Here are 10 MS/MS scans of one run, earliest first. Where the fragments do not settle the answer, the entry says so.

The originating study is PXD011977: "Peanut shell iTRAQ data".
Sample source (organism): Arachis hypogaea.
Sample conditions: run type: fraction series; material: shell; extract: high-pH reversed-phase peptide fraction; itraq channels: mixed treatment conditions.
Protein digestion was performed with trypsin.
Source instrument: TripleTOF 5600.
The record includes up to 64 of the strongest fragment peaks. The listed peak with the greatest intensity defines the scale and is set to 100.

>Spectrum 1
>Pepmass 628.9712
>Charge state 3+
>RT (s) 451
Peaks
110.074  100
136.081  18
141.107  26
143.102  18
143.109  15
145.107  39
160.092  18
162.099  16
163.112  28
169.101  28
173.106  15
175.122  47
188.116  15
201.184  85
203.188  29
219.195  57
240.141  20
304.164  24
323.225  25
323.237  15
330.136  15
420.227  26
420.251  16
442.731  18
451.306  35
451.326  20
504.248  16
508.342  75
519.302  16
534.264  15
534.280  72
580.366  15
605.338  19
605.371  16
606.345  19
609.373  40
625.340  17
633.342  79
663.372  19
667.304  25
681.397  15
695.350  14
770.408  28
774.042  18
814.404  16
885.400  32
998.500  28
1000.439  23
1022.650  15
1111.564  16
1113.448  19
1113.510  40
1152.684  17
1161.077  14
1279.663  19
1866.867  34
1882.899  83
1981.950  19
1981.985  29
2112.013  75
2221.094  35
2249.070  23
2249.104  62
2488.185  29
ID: [iTRAQ8plex]-DNVHNNAFYAEER selected as M+2
How sure: fairly high
Competing matches: -
Modified residues: an iTRAQ 8-plex tag on the N-terminus
Order not shown by the fragments: D1-N2, A7-F8, A10-E11
Interpreted peaks:
110.07 → imm(H)
175.12 → y1
304.16 → y2
442.73 → b5++
504.25 → y4
534.28 → b2
633.34 → b3
667.30 → y5
770.41 → b4
885.40 → y7
998.50 → b6
1113.51 → y9
1882.90 → prec

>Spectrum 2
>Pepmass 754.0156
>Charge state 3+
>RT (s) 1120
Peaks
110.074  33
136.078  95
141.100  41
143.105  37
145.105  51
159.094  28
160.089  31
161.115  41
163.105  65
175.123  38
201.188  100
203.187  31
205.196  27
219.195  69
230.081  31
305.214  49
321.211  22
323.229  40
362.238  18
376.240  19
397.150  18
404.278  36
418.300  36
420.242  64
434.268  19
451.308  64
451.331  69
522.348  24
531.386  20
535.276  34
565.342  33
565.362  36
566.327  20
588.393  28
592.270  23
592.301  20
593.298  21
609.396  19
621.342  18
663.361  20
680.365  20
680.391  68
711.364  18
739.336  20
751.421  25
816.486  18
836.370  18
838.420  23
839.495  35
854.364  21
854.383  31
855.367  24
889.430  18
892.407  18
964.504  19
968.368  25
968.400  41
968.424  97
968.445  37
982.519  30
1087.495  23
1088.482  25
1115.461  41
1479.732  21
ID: [iTRAQ8plex]-DDGFDNFYGSSAN[Deamidated]NK[iTRAQ8plex]
How sure: high
Competing matches: -
Modified residues: an iTRAQ 8-plex tag on the N-terminus, deamidation on N13 and an iTRAQ 8-plex tag on K15
Error: -12.9 ppm
Order not shown by the fragments: G3-D5, F7-Y8, G9-S11, N14-K15
Interpreted peaks:
136.08 → imm(Y)
305.21 → whole tag
420.24 → b1
535.28 → b2
565.36 → y2
663.36 → y3-NH3
680.39 → y3
751.42 → y4
836.37 → b5-H2O
854.38 → b5
964.50 → y7-H2O
968.42 → b6
982.52 → y7

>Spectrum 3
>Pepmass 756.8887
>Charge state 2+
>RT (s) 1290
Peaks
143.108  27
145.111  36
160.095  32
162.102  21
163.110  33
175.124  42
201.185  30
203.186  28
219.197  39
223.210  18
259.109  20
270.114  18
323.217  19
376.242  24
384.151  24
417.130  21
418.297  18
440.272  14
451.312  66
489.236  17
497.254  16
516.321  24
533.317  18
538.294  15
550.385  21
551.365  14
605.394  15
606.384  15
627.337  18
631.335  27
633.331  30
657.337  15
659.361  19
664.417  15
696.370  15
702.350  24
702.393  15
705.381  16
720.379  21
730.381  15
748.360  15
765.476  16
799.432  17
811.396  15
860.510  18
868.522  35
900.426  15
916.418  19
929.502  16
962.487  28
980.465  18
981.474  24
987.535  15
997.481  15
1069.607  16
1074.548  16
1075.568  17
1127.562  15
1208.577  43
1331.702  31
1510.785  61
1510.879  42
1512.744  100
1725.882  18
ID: [iTRAQ8plex]-IDYN[Deamidated]ADVLER
How sure: very low
Competing matches: -
Interpreted peaks:
418.30 → b1
516.32 → y4
533.32 → b2
631.34 → y5
980.47 → y8
997.48 → b6

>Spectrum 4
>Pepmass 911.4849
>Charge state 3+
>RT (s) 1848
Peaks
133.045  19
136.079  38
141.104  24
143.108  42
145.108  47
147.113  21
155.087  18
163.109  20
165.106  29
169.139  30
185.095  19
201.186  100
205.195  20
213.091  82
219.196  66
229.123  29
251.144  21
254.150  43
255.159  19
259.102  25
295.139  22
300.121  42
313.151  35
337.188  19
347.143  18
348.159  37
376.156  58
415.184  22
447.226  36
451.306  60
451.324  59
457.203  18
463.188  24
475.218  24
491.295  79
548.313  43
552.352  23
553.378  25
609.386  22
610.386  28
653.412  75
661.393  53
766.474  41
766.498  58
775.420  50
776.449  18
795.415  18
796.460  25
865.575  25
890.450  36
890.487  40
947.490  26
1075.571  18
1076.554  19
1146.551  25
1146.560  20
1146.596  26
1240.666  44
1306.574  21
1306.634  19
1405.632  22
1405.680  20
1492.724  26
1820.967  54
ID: [iTRAQ8plex]-WGLNN[Deamidated]GQAC[Carbamidomethyl]VSPDYVITTK[iTRAQ8plex]
How sure: fairly high
Competing matches: [iTRAQ8plex]-WGLN[Deamidated]NGQAC[Carbamidomethyl]VSPDYVITTK[iTRAQ8plex], very low
These differ only in where the modification sits.
Modified residues: an iTRAQ 8-plex tag on the N-terminus, deamidation on N5, carbamidomethylation on C9 and an iTRAQ 8-plex tag on K19
Error: +8.3 ppm
Order not shown by the fragments: N4-N5, Q7-A8, P12-Y14
Interpreted peaks, assuming the first:
300.12 → int. SPD
451.32 → y1
475.22 → int. PDYV
491.30 → b1
548.31 → b2
653.41 → y3
661.39 → b3
766.50 → y4
865.58 → y5
890.45 → b5
947.49 → b6
1146.60 → b8
1306.63 → b9
1405.68 → b10
1492.72 → b11

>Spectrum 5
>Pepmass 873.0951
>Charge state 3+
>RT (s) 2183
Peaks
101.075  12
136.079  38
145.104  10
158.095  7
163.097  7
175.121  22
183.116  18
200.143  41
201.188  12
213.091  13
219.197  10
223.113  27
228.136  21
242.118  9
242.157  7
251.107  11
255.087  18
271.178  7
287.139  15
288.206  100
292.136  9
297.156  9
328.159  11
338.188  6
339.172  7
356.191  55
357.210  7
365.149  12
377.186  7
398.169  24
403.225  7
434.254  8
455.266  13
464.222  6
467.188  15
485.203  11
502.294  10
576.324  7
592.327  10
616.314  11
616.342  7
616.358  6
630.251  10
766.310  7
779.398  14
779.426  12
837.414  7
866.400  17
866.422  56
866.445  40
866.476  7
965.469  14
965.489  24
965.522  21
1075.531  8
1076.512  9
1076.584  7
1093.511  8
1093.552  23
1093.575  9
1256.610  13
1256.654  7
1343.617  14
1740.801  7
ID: NLQVTASYPDGQSYQVSYNVDLR
How sure: high
Competing matches: -
Modified residues: none
Error: +6.8 ppm
Order not shown by the fragments: N1-L2, T5-Y8, P9-S13
Interpreted peaks:
158.10 → y1-NH3
175.12 → y1
228.14 → b2
271.18 → y2-NH3
288.21 → y2
338.19 → b3-H2O
339.17 → b3-NH3
356.19 → b3
403.23 → y3
455.27 → b4
502.29 → y4
616.34 → y5
779.40 → y6
866.45 → y7
965.49 → y8
1075.53 → y9-H2O
1076.51 → y9-NH3
1093.55 → y9
1256.61 → y10
1343.62 → b13-H2O
1740.80 → y15

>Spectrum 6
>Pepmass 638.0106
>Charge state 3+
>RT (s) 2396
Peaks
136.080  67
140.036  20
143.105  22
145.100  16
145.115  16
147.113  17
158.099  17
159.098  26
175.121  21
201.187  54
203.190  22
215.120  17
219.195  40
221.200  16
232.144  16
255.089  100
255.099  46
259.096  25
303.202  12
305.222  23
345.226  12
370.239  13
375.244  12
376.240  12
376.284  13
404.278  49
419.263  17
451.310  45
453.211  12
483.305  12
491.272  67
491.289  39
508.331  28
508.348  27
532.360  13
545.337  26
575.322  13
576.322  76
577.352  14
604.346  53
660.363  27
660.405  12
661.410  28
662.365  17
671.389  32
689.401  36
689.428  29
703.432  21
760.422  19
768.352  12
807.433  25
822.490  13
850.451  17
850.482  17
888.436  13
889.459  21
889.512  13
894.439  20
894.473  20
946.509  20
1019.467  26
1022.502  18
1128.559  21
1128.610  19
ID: [iTRAQ8plex]-VGDLAEGASFDSLIGR selected as M+1
How sure: high
Competing matches: -
Modified residues: an iTRAQ 8-plex tag on the N-terminus
Order not shown by the fragments: G2-D3, A5-E6, S12-L13
Interpreted peaks:
175.12 → y1
232.14 → y2
345.23 → y3
376.28 → a1
404.28 → b1
545.34 → y5
576.32 → b3
660.36 → y6
661.41 → a4
671.39 → b4-H2O
689.40 → b4
807.43 → y7
894.47 → y8
946.51 → b7
1022.50 → y10

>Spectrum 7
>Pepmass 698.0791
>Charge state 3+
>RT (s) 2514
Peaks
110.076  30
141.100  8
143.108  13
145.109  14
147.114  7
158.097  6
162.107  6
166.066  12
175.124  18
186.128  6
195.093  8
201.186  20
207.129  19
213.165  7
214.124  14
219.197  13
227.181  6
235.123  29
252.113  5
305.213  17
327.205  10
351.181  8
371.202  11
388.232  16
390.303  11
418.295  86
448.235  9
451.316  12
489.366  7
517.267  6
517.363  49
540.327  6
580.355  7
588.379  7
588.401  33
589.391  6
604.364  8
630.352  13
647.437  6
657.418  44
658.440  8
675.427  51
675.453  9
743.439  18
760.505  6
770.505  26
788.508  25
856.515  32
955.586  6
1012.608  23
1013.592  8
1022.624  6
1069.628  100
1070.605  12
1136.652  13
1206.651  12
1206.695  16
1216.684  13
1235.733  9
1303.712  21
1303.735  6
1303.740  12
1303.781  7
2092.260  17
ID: [iTRAQ8plex]-LVASLPHGGVLLLENVR selected as M+1
How sure: fairly high
Competing matches: -
Modified residues: an iTRAQ 8-plex tag on the N-terminus
Order not shown by the fragments: N15-R17
Interpreted peaks:
305.21 → whole tag
371.20 → y3-NH3
388.23 → y3
390.30 → a1
418.30 → b1
489.37 → a2
517.27 → y4
517.36 → b2
540.33 → b8++
588.40 → b3
630.35 → y5
647.44 → a4
657.42 → b4-H2O
675.43 → b4
743.44 → y6
770.51 → b5-H2O
788.51 → b5
856.52 → y7
955.59 → y8
1012.61 → y9
1022.62 → b7
1069.63 → y10
1136.65 → b9
1206.70 → y11
1235.73 → b10
1303.74 → y12

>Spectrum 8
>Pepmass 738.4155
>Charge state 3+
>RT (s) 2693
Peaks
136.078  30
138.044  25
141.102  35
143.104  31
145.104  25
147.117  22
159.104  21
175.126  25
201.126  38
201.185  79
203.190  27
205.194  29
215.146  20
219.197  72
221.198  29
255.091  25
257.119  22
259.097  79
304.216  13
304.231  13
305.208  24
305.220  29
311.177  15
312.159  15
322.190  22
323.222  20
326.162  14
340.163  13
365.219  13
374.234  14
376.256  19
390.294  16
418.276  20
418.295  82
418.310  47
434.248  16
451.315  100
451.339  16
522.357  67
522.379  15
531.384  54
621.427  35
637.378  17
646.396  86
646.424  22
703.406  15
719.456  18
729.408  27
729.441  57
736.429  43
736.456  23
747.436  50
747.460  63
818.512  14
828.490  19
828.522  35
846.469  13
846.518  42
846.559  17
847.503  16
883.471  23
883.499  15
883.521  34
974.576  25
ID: [iTRAQ8plex]-LLDTVQQN[Deamidated]LFDVAK[iTRAQ8plex]
How sure: low
Competing matches: [iTRAQ8plex]-LLDTVQQNLFDVAK[iTRAQ8plex] selected as M+1, very low; [iTRAQ8plex]-LLDTVQQ[Deamidated]NLFDVAK[iTRAQ8plex], very low
Interpreted peaks, assuming the first:
418.30 → b1
451.32 → y1
522.36 → y2
531.38 → b2
621.43 → y3
646.40 → b3
729.44 → b4-H2O
736.46 → y4
747.46 → b4
828.52 → b5-H2O
846.52 → b5
883.52 → y5
974.58 → b6

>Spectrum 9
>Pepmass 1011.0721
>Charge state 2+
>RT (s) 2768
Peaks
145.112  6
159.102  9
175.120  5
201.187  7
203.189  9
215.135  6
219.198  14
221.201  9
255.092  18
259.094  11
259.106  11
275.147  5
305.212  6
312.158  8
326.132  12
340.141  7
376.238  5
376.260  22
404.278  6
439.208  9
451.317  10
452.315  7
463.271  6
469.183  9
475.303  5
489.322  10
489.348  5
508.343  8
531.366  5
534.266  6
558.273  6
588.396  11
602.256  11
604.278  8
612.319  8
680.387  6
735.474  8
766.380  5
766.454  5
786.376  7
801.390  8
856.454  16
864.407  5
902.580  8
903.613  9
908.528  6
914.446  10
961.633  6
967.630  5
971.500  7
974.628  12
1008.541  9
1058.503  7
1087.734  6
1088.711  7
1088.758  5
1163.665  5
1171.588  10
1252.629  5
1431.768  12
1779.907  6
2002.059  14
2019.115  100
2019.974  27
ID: [iTRAQ8plex]-AIVFLISDGVAPSNVGR selected as M+2
How sure: fairly high
Competing matches: -
Modified residues: an iTRAQ 8-plex tag on the N-terminus
Order not shown by the fragments: A1-I2, G9-G16
Interpreted peaks:
175.12 → y1
305.21 → whole tag
489.32 → b2
588.40 → b3
612.32 → y6-NH3
735.47 → b4
856.45 → y9
961.63 → b6
971.50 → y10
1058.50 → y11
1171.59 → y12
1431.77 → y14

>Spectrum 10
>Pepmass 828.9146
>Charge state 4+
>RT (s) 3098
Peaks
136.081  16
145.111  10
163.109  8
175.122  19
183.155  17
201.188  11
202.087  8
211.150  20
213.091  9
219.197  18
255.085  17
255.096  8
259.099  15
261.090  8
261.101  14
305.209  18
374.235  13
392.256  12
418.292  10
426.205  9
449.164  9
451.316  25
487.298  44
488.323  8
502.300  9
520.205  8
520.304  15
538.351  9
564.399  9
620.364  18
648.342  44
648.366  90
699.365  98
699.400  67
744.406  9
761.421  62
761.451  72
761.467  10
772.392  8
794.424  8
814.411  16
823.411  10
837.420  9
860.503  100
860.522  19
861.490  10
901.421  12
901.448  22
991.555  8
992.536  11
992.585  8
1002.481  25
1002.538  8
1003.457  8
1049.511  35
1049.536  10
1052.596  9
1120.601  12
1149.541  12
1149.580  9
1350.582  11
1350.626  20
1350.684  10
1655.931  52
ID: [iTRAQ8plex]-SQQLVMEAN[Deamidated]GFEPLISNFTSDPDVNVR
How sure: medium
Competing matches: [iTRAQ8plex]-SQQLVMEANGFEPLISNFTSDPDVNVR selected as M+1, very low
The extra dalton could be deamidation or an isotope peak.
Interpreted peaks, assuming the first:
175.12 → y1
449.16 → int. N[Deamidated]GFE
487.30 → y4
502.30 → b2-H2O
520.30 → b2
620.36 → a3
648.37 → b3
699.37 → y6
744.41 → b4-NH3
761.45 → b4
814.41 → y7
837.42 → y15++
860.52 → b5
901.45 → y8
991.56 → b6
1002.48 → y9
1120.60 → b7
1149.54 → y10
1350.63 → y12